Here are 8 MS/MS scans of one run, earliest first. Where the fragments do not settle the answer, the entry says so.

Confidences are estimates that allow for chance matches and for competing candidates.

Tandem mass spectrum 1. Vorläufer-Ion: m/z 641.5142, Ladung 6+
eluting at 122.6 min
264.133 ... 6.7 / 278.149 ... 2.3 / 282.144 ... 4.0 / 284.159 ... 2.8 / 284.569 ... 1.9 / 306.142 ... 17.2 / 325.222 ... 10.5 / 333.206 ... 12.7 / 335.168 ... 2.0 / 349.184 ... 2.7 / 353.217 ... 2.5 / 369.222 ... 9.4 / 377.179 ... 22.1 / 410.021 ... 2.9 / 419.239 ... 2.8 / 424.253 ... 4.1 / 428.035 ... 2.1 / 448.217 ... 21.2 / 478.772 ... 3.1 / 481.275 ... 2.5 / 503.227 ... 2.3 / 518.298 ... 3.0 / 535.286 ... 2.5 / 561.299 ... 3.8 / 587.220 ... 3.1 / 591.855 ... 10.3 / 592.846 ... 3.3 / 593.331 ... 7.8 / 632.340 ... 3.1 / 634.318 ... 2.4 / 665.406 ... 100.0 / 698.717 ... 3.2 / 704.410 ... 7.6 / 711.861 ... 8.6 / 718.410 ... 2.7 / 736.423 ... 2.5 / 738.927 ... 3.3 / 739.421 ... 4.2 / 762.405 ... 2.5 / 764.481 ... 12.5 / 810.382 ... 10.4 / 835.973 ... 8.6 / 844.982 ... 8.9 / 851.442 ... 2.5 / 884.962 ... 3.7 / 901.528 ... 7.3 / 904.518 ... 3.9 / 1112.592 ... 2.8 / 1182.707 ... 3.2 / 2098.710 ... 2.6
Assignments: 264.133 = int PPS-H2O | 278.149 = a3 | 282.144 = int PPS | 284.159 = int SPV | 306.142 = b3 | 325.222 = int PVK | 333.206 = y6++ | 349.184 = a4 | 353.217 = int PAAL | 369.222 = y3 | 377.179 = b4 | 419.239 = int PALH | 424.253 = int PAALA | 448.217 = b5 | 561.299 = b6 | 587.220 = int PPS(+79.97)PGA | 591.855 = y11++ | 632.340 = b7 | 665.406 = y6 | 704.410 = y14++ | 738.927 = y15-H3PO4++ | 764.481 = y7 | 835.973 = y17-H3PO4++ | 884.962 = y17++ | 901.528 = y8 | 1112.592 = b12 | 1182.707 = y11
First choice: (-17.03)-QPPAALAKPPGTPPSLGTSPVKPPS(+79.97)PGAPALHVPAKPPR (confidence 0.85)

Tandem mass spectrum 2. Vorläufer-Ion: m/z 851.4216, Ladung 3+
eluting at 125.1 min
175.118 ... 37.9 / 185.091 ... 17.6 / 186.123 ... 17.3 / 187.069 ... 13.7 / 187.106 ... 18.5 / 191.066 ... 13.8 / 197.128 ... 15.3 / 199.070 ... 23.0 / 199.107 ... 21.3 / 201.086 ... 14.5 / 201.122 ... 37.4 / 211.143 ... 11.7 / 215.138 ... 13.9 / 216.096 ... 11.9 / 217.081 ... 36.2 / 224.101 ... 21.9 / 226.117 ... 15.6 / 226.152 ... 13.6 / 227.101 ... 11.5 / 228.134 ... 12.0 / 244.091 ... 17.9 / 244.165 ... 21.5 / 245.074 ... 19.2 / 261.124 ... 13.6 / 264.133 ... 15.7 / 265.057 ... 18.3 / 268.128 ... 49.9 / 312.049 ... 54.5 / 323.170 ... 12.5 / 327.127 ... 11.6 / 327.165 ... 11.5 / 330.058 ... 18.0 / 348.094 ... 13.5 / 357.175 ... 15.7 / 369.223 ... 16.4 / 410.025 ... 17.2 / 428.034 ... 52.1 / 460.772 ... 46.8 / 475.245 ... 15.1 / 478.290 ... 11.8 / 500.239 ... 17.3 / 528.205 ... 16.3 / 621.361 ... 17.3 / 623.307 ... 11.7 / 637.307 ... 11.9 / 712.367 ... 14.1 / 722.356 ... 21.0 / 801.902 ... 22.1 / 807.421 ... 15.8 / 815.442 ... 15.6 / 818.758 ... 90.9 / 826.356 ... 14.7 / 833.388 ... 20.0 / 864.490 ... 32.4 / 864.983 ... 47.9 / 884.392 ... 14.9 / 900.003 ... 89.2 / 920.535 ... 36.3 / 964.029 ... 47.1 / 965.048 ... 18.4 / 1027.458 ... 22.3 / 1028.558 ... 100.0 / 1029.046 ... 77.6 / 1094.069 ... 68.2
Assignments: 175.118 = y1 | 265.057 = b2 | 268.128 = b3-H3PO4 | 348.094 = b3-H2O | 460.772 = y9++ | 528.205 = b5-H3PO4 | 621.361 = y12++ | 818.758 = precursor-H3PO4+++ | 864.490 = y17++ | 900.003 = y18++ | 920.535 = y9 | 964.029 = y19++ | 1028.558 = y20++ | 1094.069 = y21++
First choice: S(+79.97)PTMEQAVQTASAHLPAPAPVGRR (confidence 0.70); SPT(+79.97)MEQAVQTASAHLPAPAPVGRR (confidence 0.15)
Localization is not certain.

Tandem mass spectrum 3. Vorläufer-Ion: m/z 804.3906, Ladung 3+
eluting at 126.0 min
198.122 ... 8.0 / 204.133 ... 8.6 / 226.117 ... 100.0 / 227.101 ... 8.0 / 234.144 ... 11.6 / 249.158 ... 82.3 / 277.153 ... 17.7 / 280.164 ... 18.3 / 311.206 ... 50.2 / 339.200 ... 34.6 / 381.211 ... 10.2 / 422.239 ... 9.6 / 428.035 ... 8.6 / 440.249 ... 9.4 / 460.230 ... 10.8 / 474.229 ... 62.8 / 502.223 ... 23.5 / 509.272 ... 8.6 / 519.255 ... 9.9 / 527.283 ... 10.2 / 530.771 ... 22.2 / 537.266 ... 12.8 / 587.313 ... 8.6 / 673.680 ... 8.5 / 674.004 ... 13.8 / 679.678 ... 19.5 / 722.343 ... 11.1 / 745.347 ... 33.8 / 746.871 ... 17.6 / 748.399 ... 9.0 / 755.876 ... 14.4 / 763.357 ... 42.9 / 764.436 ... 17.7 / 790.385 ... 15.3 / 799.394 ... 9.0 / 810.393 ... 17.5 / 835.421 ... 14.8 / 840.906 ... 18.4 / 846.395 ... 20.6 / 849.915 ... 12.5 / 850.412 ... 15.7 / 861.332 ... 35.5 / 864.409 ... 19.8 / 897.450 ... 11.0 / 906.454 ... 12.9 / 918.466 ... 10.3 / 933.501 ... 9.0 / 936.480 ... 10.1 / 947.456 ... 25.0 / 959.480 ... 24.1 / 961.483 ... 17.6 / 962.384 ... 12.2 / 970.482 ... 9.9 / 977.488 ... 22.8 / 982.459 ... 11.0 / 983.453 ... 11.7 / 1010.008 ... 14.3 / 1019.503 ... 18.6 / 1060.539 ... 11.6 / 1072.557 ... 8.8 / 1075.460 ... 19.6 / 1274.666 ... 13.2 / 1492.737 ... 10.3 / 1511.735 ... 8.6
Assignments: 226.117 = int PGA | 234.144 = y2 | 249.158 = a2 | 277.153 = b2 | 339.200 = int LPGA | 381.211 = y3 | 440.249 = int PGAIT | 527.283 = int PGAITS | 537.266 = y5-H3PO4 | 755.876 = y14-H3PO4++ | 763.357 = y7-H3PO4 | 799.394 = y15-H3PO4++ | 849.915 = y16-H3PO4++ | 850.412 = y16-H3PO4++ iso1 | 861.332 = y7 | 864.409 = y8-H3PO4 | 906.454 = y17-H3PO4++ | 962.384 = y8 | 970.482 = y19-H3PO4++ | 977.488 = y9-H3PO4 | 982.459 = y18-NH3++ | 1075.460 = y9
First choice: YLPGAITSPGEHILTPES(+79.97)SFSK (confidence 0.55); YLPGAITSPGEHILTPESS(+79.97)FSK (confidence 0.45)
Localization is not certain.

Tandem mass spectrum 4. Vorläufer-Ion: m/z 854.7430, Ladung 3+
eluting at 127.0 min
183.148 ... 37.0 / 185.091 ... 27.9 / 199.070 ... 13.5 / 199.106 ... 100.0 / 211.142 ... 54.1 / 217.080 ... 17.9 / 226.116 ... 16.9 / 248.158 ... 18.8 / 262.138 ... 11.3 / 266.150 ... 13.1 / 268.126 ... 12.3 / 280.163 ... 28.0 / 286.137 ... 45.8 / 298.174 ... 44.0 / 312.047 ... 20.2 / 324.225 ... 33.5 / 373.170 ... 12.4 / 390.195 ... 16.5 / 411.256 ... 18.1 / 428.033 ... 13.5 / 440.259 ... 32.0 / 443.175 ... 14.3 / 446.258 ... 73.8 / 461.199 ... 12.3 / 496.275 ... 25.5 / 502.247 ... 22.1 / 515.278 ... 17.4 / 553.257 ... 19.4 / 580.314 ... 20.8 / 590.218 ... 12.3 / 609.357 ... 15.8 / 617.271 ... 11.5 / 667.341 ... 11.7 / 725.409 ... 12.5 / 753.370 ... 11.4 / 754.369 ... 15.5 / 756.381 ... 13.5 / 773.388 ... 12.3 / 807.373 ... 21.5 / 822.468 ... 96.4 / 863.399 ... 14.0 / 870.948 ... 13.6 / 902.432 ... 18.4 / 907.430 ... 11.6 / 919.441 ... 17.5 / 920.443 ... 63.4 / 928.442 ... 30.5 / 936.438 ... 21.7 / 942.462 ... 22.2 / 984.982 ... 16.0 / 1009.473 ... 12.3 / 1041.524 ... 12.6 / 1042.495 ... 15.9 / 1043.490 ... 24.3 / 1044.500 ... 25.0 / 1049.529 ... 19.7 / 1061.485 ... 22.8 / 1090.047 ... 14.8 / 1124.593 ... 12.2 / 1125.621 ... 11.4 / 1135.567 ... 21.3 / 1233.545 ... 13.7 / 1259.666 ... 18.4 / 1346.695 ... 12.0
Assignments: 199.106 = b2 | 248.158 = y2 | 268.126 = b3-H2O | 280.163 = int SPL-H2O | 286.137 = b3 | 298.174 = int SPL | 324.225 = int PLI | 411.256 = int SPLI | 446.258 = y4 | 496.275 = b5 | 515.278 = y5-H3PO4 | 609.357 = b6 | 725.409 = y7-H3PO4 | 807.373 = y15-H3PO4++ | 822.468 = y8-H3PO4 | 902.432 = y8-H2O | 920.443 = y8 | 928.442 = y17-H3PO4++ | 984.982 = y18-H3PO4++ | 1041.524 = y19-H3PO4++ | 1090.047 = y20-H3PO4++
First choice: TPSPLILEGTIEHSS(+79.97)PPLS(+79.97)PTTK (confidence 0.85); TPSPLILEGTIEHS(+79.97)SPPLS(+79.97)PTTK (confidence 0.10)
Localization is not certain.

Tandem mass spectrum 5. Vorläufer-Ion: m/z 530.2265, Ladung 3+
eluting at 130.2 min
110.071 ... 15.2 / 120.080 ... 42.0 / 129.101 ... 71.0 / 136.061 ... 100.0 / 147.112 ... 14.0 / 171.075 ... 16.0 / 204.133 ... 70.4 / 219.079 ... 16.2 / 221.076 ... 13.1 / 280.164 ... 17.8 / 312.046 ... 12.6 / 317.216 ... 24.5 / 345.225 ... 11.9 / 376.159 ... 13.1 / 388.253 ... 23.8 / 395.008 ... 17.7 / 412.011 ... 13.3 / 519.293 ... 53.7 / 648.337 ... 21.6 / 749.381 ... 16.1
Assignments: 129.101 = y1-H2O | 147.112 = y1 | 204.133 = y2 | 219.079 = a2 | 317.216 = y3 | 388.253 = y4 | 519.293 = y5 | 648.337 = y6 | 749.381 = y7
First choice: DMS(+79.97)PLSETEMALGK (confidence 0.85); DMSPLS(+79.97)ETEMALGK (confidence 0.15)
Localization is not certain.

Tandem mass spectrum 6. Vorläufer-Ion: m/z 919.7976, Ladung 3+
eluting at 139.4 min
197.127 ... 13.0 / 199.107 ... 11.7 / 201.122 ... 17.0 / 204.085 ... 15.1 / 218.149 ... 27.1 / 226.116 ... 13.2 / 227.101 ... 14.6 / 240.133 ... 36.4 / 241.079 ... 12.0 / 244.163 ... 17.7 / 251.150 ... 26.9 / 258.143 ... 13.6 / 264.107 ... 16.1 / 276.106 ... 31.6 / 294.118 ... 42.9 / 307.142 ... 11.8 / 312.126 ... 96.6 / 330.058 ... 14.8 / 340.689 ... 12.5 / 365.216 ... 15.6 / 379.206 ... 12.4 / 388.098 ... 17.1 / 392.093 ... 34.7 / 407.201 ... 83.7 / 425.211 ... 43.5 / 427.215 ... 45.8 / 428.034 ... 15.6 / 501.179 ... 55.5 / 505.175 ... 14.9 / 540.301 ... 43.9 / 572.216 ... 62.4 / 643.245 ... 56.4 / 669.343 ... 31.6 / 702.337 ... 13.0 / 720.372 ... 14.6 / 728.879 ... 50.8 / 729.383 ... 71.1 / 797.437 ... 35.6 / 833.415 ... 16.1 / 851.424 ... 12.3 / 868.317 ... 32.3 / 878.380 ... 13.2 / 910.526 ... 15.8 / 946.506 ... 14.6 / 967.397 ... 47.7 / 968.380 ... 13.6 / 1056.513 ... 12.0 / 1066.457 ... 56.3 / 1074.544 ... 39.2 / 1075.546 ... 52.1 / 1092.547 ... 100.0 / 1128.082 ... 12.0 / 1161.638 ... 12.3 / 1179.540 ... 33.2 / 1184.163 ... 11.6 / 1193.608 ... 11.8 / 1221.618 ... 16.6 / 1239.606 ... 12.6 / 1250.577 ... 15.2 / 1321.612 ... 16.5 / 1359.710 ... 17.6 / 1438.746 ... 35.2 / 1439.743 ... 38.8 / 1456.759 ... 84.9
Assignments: 201.122 = y2-NH3 | 218.149 = y2 | 258.143 = y5-H2O++ | 294.118 = b3-H3PO4 | 365.216 = int PPAV | 392.093 = b3 | 407.201 = b4-H3PO4 | 427.215 = int PTEV | 505.175 = b4 | 540.301 = int PTEVI | 669.343 = int PTEVIE | 720.372 = y14-NH3++ | 728.879 = y14++ | 729.383 = y14++ iso1 | 833.415 = b15++ | 946.506 = b9-H3PO4 | 1074.544 = y10-H2O | 1075.546 = b10-H3PO4 | 1092.547 = y10 | 1221.618 = b23-H3PO4++ | 1359.710 = y13 | 1438.746 = y14-H2O | 1439.743 = y14-NH3 | 1456.759 = y14
First choice: S(+79.97)SHLPTEVIEKPPAVPVSFEISDAK (confidence 0.65); SSHLPT(+79.97)EVIEKPPAVPVSFEISDAK (confidence 0.15); SS(+79.97)HLPTEVIEKPPAVPVSFEISDAK (confidence 0.10)
Localization is not certain.

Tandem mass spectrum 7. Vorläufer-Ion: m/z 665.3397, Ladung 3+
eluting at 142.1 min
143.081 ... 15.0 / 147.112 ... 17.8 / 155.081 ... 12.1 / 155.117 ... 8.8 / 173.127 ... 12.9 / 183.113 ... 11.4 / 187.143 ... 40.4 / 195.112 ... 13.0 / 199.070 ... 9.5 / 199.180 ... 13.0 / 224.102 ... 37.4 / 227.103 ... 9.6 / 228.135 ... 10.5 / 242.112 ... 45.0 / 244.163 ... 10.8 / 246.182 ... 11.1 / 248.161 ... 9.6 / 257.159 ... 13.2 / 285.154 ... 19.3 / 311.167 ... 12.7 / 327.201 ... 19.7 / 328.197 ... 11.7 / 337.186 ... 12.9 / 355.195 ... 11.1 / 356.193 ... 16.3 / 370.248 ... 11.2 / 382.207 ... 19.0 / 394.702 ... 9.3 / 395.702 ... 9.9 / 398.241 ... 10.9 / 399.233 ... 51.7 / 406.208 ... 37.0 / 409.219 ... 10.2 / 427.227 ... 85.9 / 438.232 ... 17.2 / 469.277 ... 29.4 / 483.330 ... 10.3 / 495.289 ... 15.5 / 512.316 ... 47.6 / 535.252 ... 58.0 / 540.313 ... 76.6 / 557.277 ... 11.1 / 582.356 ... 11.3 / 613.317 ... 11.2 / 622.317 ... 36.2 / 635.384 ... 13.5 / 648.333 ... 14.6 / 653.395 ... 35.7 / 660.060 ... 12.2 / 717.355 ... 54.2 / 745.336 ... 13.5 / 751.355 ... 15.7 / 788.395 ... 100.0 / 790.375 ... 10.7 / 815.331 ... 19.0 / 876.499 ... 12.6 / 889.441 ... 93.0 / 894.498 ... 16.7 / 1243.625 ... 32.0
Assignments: 143.081 = b2 | 147.112 = y1 | 155.081 = int PG | 224.102 = int PGS-H2O | 228.135 = int GGL | 242.112 = int PGS | 246.182 = y2 | 285.154 = int GGGL | 355.195 = int LPGS | 394.702 = y7-H3PO4++ | 399.233 = a6 | 406.208 = y3 | 409.219 = b6-H2O | 427.227 = b6 | 512.316 = a7 | 535.252 = y4 | 540.313 = b7 | 622.317 = y12-H3PO4++ | 635.384 = b8-H2O | 648.333 = y5 | 653.395 = b8 | 717.355 = y6-H3PO4 | 788.395 = y7-H3PO4 | 815.331 = y6 | 889.441 = y8-H3PO4 | 894.498 = b11 | 1243.625 = y12-H3PO4
First choice: AAGGGLILPGSLTAS(+79.97)LEC(+57.02)VK (confidence 0.99)

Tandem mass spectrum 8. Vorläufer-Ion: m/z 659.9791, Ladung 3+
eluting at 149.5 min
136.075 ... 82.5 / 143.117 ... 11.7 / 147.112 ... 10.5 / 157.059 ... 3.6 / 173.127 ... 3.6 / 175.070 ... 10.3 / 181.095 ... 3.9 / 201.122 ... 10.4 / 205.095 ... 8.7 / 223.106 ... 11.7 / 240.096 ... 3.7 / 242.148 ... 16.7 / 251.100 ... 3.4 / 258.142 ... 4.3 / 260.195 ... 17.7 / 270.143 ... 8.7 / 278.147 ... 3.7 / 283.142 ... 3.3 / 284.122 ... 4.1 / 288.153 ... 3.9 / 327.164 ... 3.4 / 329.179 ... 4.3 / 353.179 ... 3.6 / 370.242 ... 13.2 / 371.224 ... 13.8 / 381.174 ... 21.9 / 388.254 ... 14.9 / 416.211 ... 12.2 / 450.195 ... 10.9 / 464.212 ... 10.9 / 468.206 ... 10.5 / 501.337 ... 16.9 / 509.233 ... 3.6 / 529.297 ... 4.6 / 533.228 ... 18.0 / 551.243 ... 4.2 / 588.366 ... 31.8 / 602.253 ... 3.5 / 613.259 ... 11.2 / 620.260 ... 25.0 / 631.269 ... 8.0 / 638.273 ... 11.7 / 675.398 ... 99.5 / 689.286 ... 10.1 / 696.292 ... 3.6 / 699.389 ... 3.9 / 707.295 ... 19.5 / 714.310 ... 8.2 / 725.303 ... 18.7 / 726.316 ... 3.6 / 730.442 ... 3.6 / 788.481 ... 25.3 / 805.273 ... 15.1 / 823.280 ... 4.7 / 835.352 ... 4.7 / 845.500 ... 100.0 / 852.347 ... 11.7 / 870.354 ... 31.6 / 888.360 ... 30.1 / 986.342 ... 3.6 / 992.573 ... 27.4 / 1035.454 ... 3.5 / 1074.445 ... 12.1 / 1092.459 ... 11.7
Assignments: 136.075 = imm. Y | 147.112 = y1 | 157.059 = b2-H2O | 173.127 = int LS-CO | 175.070 = b2 | 201.122 = int LS | 205.095 = int FG | 223.106 = int SY-CO | 242.148 = int LQ | 251.100 = int SY | 258.142 = int GLS | 260.195 = y2 | 270.143 = int LSS-H2O | 284.122 = int PGE | 288.153 = int LSS | 329.179 = int SLQ | 370.242 = y3-H2O | 371.224 = y3-NH3 | 381.174 = int PPGE | 388.254 = y3 | 416.211 = int SSLQ | 468.206 = int PPGES | 501.337 = y4 | 509.233 = b6-H3PO4 | 588.366 = y5 | 631.269 = int PPGESY | 638.273 = b7-H3PO4 | 675.398 = y6 | 725.303 = b8-H3PO4 | 788.481 = y7 | 805.273 = b8-H2O | 823.280 = b8 | 845.500 = y8 | 888.360 = b9-H3PO4 | 986.342 = b9 | 992.573 = y9 | 1092.459 = b11-H3PO4
First choice: SST(+79.97)PPGESYFGLSSLQLK (confidence 0.90)

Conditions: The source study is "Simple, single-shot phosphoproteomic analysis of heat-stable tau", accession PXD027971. The study's record names Macaca mulatta and Rattus norvegicus. The study develops an antibody-free, single-shot LC-MS/MS method to profile phosphorylation across the whole heat-stable tau protein, first in young versus aged rat frontal cortex and then in rhesus macaque prefrontal cortex. Macaques of different ages, young (<18 years) and aged (>18 years), including an aged animal with known low tau phosphorylation, were analysed. Each sample was run as total lysate and after TiO2 phosphopeptide enrichment, using either DTT or TCEP reduction. Experimental condition: material: dorsolateral prefrontal cortex; time: 28.6 years of age; age group: aged; extract: heat-stable fraction, TiO2 phosphopeptide enrichment. Digestion of the proteins employed trypsin. The measurements were made on Q Exactive.